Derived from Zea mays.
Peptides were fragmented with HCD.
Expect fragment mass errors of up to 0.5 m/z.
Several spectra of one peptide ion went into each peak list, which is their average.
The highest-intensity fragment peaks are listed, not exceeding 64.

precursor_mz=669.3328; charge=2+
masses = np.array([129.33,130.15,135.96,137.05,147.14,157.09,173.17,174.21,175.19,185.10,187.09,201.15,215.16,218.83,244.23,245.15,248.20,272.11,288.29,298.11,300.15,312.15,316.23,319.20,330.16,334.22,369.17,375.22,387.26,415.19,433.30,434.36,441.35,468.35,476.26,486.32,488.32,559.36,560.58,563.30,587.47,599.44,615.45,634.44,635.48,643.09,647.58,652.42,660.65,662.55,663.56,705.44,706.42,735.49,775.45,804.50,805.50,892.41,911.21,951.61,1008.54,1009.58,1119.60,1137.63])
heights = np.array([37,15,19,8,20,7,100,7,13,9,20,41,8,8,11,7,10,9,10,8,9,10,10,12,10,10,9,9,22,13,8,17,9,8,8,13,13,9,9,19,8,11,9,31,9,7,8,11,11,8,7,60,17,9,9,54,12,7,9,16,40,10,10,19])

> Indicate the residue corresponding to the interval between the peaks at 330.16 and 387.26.
Observed difference: 57.10. Matching residue: glycine (G). Residue mass: 57.02.

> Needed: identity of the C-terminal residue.
Lysine [K].

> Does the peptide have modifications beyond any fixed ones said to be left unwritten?
No, nothing to report.

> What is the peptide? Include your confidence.
  SLEGFVAAEDATK - 99%

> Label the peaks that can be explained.
147.14: y1, 173.17: a2, 201.15: b2, 248.20: y2, 312.15: b3-H2O, 319.20: y3, 330.16: b3, 369.17: b4-H2O, 387.26: b4, 434.36: y4, 476.26: y9^2, 563.30: y5, 615.45: b6-H2O, 634.44: y6, 635.48: y6 isotope, 660.65: precursor-H2O^2, 705.44: y7, 706.42: y7 isotope, 775.45: b8, 804.50: y8, 805.50: y8 isotope, 951.61: y9, 1008.54: y10, 1009.58: y10 isotope, 1119.60: y11-H2O, 1137.63: y11

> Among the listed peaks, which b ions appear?
b2, b3, b4 and b8.

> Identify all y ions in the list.
y1, y2, y3, y4, y5, y6, y7, y8, y9, y10 and y11.